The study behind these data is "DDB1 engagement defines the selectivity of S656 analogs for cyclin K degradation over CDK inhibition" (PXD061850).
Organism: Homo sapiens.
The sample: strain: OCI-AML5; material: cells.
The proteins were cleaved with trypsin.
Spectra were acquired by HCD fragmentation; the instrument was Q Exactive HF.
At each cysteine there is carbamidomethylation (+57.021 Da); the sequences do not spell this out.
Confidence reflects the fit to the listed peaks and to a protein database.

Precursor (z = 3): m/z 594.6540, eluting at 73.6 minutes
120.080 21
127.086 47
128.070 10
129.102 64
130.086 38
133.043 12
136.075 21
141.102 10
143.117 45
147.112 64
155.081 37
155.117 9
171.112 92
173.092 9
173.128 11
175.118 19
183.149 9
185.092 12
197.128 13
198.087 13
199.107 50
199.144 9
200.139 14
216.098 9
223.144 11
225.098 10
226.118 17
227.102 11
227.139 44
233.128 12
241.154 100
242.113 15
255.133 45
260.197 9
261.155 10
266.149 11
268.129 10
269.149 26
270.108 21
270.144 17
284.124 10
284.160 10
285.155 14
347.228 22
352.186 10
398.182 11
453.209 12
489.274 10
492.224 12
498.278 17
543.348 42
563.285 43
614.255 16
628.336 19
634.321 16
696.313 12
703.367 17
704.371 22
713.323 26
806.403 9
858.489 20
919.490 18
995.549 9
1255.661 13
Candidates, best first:
- (+26.02)-TAASGIPYHSEVPVSLK (probable, 85%)
- other (unlikely, 15%)
Monoisotopic mass: 1780.9359 Da
Matched intensity: 44%
Bonds covered: 10 of 16
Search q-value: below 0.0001
Organism: Homo sapiens
Observed mass: 1780.940 Da
Order not shown by the fragments: S4-I6, P7-Y8, S10-V12, P13-V14
Fragment assignments:
m/z 128.070: b(1)
m/z 129.102: y(1)-H2O
m/z 130.086: y(1)-NH3
m/z 136.075: Y immonium
m/z 147.112: y(1)
m/z 171.112: a(2)
m/z 198.087: internal-ASG-H2O
m/z 199.107: b(2)
m/z 216.098: internal-ASG
m/z 260.197: y(2)
m/z 266.149: internal-PVS-H2O
m/z 270.144: b(3)
m/z 284.160: internal-PVS
m/z 347.228: y(3)
m/z 398.182: internal-PYH
m/z 453.209: internal-HSEV
m/z 489.274: y(9)-H2O(2+)
m/z 498.278: y(9)(2+)
m/z 543.348: y(5)
m/z 614.255: internal-PYHSE
m/z 628.336: y(11)(2+)
m/z 713.323: internal-PYHSEV
m/z 858.489: y(8)
m/z 995.549: y(9)
m/z 1255.661: y(11)